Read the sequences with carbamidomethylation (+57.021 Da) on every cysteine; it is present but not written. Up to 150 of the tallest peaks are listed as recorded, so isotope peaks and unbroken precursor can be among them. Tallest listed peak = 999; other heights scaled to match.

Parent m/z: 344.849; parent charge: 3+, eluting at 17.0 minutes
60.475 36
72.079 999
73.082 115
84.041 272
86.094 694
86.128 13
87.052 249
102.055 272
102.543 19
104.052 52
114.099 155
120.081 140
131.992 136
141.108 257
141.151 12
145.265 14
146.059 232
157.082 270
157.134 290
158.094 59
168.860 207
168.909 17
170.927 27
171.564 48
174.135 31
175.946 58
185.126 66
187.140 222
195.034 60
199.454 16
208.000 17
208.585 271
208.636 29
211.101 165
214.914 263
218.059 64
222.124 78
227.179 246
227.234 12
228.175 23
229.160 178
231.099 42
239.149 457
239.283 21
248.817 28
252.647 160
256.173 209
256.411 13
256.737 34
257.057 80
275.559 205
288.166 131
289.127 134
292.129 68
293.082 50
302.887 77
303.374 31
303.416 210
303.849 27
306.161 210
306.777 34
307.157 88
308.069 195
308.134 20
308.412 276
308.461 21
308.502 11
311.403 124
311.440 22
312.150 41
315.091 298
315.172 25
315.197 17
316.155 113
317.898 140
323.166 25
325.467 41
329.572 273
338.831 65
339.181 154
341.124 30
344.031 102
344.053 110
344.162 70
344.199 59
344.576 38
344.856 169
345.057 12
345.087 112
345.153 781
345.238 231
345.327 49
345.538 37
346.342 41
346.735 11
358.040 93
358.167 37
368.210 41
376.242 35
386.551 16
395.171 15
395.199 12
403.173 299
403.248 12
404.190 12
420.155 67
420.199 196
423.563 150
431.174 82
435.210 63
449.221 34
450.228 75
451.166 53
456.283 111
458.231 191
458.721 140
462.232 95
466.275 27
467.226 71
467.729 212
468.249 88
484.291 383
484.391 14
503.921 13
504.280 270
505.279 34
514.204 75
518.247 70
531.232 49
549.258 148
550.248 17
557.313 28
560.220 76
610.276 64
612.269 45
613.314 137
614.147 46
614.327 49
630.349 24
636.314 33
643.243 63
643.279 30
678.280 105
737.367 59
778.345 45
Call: VRVEENMR
Certainty: 98%
Mods: none
Elemental formula: C41H73N15O14S
Calculated mass: 1031.5182 Da
Backbone bonds with an ion: 6 of 7
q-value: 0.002
Order not fixed by the main ion series: M7-R8
Annotation: immonium V at 72.079; immonium V isotope at 73.082; immonium E at 102.055; immonium M at 104.052; b2-17^2 at 120.081; y1-17 at 158.094; b2-17 at 239.149; b2 at 256.173; y2-17 at 289.127; y2 at 306.161; y3-17 at 403.173; y3 at 420.199; y7-18^2 at 458.231; y7-17^2 at 458.721; b4-18 at 466.275; y7^2 at 467.226; b4 at 484.291; y4-18 at 531.232; b5 at 613.314; y5 at 678.280

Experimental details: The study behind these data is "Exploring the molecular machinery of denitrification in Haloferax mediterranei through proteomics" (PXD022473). Organism(s): Haloferax mediterranei ATCC 33500. Experimental condition: strain: R-4 (ATCC 33500); material: membrane fraction (detergent micelles); genotype: wild type; treatment: anaerobic with 50 mM nitrate (denitrifying); time: 6 days anaerobic incubation; medium: 20% salt water with 0.5% yeast extract; extract: Triton X-100 solubilised membrane proteins; method: reversed-phase peptide LC, positive ESI QTOF, Auto MS/MS. Digested with trypsin. Tandem mass spectra were obtained by CID.